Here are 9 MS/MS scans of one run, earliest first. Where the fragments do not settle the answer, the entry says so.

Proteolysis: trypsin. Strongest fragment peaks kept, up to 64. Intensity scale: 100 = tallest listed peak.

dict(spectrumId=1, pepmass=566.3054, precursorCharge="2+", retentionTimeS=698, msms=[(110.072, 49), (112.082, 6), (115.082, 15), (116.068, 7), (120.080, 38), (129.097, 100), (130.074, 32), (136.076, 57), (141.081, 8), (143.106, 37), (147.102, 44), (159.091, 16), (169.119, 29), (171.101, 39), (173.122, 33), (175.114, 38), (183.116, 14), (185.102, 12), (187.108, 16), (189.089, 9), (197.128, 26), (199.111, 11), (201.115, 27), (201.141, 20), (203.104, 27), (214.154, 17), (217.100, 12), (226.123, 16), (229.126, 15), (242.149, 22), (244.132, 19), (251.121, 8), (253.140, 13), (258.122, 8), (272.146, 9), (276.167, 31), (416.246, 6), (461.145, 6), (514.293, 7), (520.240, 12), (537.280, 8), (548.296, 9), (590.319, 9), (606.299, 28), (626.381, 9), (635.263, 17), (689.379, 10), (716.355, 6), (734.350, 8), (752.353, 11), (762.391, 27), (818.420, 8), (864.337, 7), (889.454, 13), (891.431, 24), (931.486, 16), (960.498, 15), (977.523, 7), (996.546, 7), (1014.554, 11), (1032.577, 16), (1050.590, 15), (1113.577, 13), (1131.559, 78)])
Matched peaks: y5 at 590.32, y6 +V at 689.38, y7 +E at 818.42, y8 +A at 889.45, y9 +A at 960.50, b3 +VAA at 242.15, y2-H2O at 244.13, a3 at 214.15
Suggested sequence: VAAAEVTNLDK selected as M+1
Certainty: 75%

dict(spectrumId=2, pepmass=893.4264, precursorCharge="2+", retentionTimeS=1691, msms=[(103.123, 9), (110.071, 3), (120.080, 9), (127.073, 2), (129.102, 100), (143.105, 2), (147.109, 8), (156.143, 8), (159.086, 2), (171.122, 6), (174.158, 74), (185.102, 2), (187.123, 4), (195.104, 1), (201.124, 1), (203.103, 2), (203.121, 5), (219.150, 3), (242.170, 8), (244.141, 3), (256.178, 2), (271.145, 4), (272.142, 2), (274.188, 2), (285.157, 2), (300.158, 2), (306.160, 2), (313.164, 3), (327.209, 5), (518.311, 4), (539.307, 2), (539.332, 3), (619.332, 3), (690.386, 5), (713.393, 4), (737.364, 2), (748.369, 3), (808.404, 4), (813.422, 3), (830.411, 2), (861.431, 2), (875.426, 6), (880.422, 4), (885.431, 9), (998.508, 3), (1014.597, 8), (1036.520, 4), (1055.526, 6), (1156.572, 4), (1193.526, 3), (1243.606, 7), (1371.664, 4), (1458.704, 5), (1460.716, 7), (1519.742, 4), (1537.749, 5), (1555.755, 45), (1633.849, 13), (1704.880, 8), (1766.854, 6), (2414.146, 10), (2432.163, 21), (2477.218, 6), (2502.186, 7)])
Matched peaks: y2 +MR at 306.16, y5 +ALE at 619.33, y6 +E at 748.37, y7 +H at 885.43, y8 +I at 998.51, y9 +G at 1055.53, y10 +T at 1156.57, y11 +S at 1243.61, y13 +GA at 1371.66, y14 +S at 1458.70, y15 +P at 1555.76, y15-H2O at 1537.75, a2 at 203.12, immonium H at 110.07
Suggested sequence: MVPSGASTGIHEALEMR
Certainty: 90%
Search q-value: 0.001

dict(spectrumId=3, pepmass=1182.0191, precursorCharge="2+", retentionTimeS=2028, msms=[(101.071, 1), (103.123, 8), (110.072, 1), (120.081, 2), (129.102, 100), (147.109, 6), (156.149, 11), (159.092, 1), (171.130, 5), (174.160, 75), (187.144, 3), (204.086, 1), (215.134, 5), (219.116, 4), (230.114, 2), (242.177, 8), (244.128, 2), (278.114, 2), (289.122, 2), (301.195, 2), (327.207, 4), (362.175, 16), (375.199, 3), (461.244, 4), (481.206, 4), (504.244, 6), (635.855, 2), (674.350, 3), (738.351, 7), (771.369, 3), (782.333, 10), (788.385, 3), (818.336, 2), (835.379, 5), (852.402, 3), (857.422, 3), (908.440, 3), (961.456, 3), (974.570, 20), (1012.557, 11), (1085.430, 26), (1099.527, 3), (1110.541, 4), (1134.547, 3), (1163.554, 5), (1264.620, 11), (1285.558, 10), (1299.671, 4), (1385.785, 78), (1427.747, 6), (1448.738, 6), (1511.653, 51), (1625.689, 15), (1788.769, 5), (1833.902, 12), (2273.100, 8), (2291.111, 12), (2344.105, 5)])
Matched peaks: no assignments
Suggested sequence: no peptide assigned

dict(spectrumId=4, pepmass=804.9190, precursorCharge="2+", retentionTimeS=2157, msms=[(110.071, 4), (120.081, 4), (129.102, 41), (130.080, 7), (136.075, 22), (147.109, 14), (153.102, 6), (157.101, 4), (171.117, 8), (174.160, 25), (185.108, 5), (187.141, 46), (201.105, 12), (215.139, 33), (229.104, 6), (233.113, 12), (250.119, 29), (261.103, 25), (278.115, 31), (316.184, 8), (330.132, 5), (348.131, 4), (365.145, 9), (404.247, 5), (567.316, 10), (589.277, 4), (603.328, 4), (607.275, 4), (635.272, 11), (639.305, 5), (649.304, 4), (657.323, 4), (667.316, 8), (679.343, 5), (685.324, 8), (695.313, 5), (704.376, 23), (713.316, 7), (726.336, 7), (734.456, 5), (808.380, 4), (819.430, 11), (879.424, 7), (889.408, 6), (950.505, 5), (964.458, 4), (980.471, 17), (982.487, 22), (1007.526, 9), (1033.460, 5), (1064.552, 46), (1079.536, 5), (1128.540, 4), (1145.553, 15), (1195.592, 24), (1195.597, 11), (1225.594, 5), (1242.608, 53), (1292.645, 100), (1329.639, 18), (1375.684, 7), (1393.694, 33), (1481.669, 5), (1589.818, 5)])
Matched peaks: y4 at 404.25, y5 +Y at 567.32, y6 +H at 704.38, y8 +FV at 950.51, y9 +G at 1007.53, y10 +G at 1064.55, y11 +M at 1195.59, y12 +P at 1292.65, y13 +T at 1393.69, b2 +TI at 215.14, b3 +T at 316.18, y1-H2O at 129.10, y13-H2O at 1375.68, a2 at 187.14, int. PMGGFV at 589.28, immonium H at 110.07, immonium F at 120.08, immonium Y at 136.08
Suggested sequence: TITPMGGFVHYGSIK selected as M+1
Certainty: 99%
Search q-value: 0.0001

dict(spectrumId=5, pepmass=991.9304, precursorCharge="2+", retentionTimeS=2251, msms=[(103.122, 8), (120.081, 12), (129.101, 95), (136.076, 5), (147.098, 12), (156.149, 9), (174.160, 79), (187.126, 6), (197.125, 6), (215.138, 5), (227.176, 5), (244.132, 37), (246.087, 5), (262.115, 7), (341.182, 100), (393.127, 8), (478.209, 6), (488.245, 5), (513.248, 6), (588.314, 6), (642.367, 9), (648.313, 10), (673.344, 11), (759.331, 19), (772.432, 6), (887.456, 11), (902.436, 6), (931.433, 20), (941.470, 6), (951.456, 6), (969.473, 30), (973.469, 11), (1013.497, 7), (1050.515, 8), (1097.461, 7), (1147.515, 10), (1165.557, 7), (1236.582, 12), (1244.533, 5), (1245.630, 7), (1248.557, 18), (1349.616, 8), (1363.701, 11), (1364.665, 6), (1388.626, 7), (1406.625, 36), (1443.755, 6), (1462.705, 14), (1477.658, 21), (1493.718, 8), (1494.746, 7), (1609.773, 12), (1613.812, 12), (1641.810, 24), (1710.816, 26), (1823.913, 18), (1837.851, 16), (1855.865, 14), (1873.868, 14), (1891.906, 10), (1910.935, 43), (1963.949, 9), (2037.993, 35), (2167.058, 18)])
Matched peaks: y4 at 648.31, y7 +PGE at 931.43, y9 +ES at 1147.52, y10 +T at 1248.56, y11 +T at 1349.62, y12 +G at 1406.63, y13 +A at 1477.66, b3 +MGG at 246.09, b4 +M(+15.99) at 393.13, y12-H2O at 1388.63, b6-CH4SO at 513.25, immonium F at 120.08, immonium Y at 136.08
Suggested sequence: MGGM(+15.99)LAGTTESPGEYFYR
Certainty: 90%
Next best: M(+15.99)GGMLAGTTESPGEYFYR (prob. 5%)
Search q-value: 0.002

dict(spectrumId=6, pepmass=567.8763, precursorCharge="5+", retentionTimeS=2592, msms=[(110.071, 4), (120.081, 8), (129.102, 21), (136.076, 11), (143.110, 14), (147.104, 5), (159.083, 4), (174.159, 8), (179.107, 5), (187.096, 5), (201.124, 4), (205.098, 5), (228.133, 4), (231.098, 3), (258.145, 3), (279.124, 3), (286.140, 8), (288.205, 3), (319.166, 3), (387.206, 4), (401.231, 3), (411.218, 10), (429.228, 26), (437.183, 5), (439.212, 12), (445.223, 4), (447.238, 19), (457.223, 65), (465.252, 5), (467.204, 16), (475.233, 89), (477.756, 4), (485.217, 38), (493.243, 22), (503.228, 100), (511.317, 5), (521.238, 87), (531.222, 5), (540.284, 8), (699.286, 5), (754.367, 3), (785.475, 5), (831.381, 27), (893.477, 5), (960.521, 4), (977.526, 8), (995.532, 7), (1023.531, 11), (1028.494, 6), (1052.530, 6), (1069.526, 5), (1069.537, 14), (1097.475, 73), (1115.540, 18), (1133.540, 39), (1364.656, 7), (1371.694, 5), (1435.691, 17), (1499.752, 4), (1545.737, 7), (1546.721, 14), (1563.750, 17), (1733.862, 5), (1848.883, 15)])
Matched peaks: y9 at 1069.53, y12 +ASH at 1364.66, y13 +A at 1435.69, y14 +Q at 1563.75, y16 +AV at 1733.86, y17 +D at 1848.88, y1-H2O at 129.10, y13-CH4SO at 1371.69, y14-CH4SO at 1499.75, y14-H2O at 1545.74, y14-NH3 at 1546.72, b23-H2O^2+ at 1133.54, immonium H at 110.07, immonium F at 120.08
Suggested sequence: N(+0.98)GTDGTLGVAVDAVQAASHPHHFM(+15.99)GVTK selected as M+1
Certainty: 50%
Next best: NGTDGTLGVAVDAVQAASHPHHFM(+15.99)GVTK selected as M+2 (prob. 10%)

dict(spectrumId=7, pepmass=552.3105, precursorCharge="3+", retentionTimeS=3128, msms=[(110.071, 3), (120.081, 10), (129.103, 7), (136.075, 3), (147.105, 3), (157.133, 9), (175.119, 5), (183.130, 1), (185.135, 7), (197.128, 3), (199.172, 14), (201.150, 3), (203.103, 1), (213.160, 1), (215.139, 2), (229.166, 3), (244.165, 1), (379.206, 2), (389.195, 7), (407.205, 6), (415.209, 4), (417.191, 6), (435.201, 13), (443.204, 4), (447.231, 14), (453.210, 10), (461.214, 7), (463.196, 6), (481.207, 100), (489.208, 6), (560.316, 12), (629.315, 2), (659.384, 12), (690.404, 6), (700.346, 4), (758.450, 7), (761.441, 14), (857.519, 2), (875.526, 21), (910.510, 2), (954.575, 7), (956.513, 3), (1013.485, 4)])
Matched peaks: y1 +R at 175.12, y4 +ASN at 447.23, y5 +L at 560.32, y6 +V at 659.38, y7 +V at 758.45, y8 +V at 857.52, y9 +P at 954.58, b6 at 629.32, b7 +A at 700.35, a2 at 157.13
Suggested sequence: ALESDIAPVVVLASNR selected as M+1
Certainty: 99%
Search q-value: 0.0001

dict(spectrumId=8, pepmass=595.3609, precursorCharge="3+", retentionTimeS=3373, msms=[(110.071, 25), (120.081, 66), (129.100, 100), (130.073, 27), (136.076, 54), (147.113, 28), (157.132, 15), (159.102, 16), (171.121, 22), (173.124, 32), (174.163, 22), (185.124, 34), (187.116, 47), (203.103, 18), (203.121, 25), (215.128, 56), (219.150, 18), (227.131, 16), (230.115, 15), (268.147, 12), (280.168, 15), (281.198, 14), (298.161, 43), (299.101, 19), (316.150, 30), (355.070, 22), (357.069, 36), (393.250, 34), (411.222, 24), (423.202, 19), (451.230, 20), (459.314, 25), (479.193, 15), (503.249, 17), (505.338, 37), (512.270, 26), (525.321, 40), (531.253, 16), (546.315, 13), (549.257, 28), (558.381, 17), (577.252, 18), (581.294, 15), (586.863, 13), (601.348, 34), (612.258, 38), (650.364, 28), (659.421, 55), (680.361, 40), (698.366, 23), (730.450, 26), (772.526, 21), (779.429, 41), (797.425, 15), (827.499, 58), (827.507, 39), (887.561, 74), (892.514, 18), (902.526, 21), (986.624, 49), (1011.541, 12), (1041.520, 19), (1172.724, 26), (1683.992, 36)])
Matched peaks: y1 +K at 147.11, y7 at 772.53, y8 +D at 887.56, y9 +V at 986.62, y11 +SV at 1172.72, y11^2+ at 586.86, y16 at 1683.99, b5 at 512.27, b7 +VS at 698.37, b8 +V at 797.43, b10 +VD at 1011.54, b3-H2O at 280.17, b7-H2O at 680.36, b8-H2O at 779.43, int. TVD at 316.15
Suggested sequence: VPTVDVSVVDLTVKLAK selected as M+1
Certainty: 99%
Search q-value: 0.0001

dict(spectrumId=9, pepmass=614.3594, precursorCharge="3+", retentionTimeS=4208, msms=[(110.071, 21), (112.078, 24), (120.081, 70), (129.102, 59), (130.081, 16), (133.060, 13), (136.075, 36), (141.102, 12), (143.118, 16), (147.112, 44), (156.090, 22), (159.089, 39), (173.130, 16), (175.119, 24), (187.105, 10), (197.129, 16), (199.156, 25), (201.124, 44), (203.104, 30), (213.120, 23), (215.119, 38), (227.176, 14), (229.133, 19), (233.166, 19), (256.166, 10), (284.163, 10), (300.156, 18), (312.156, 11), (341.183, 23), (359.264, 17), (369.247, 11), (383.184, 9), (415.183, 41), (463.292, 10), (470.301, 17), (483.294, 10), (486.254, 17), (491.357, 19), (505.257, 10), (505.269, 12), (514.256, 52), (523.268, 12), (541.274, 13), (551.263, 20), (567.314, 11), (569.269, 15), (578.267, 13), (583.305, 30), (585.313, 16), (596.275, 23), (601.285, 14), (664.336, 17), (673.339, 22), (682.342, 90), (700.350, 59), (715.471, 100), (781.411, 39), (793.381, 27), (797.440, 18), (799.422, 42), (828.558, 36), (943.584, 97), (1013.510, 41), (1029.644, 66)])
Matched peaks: y1 +K at 147.11, y3 +LV at 359.26, y6 +TVK(+27.99) at 715.47, y7 +L at 828.56, y8 +D at 943.58, b2 +VP at 197.13, b5 +TTD at 514.26, b7 +VS at 700.35, b8 +V at 799.42, b10 +VD at 1013.51, y1-H2O at 129.10, y8-H2O^2+ at 463.29, b7-H2O at 682.34, b8-H2O at 781.41, a5 at 486.25, int. PTT at 300.16, int. VK(+27.99)L at 369.25, int. PTTD at 415.18, int. LTVK(+27.99) at 470.30, int. PTTDVS at 601.29
Suggested sequence: VPTTDVSVVDLTVK(+27.99)LVK
Certainty: 90%